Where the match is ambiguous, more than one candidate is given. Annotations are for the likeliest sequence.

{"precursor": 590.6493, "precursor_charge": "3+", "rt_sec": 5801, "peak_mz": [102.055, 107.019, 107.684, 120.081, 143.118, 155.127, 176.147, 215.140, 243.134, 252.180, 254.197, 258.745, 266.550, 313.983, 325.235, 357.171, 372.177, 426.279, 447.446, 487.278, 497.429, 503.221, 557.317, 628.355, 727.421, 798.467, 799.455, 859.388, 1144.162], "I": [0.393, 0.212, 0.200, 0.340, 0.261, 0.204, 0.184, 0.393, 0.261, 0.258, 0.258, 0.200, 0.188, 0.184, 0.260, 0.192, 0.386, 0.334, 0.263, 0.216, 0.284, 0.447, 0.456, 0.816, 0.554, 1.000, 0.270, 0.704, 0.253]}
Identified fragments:
mz,ion
102.055,imm E
155.127,y_1
215.140,a_2
243.134,b_2
254.197,y_2
325.235,y_3
372.177,b_3
426.279,y_4
503.221,b_4
557.317,y_5
628.355,y_6
727.421,y_7
798.467,y_8
859.388,b_7
Proposed peptide: LEEMINELAVAMTAVK(+8) [99%]
Modified residues: a heavy SILAC label on K16
Formula: C70[13C]6H132N16[15N]2O25S2
Monoisotopic mass: 1768.9194 Da
Explained intensity: 65%
Bond coverage: 12 of 15
Protein's organism: Homo sapiens
Neutral mass: 1768.926 Da

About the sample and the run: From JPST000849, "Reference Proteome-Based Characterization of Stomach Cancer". The sample under study is from Homo sapiens. Recorded for this sample: strain: SNU-16; material: cells; health: stomach cancer; fraction: fraction 6. Digested with trypsin. Fragmentation was carried out by HCD, with Q Exactive as the instrument.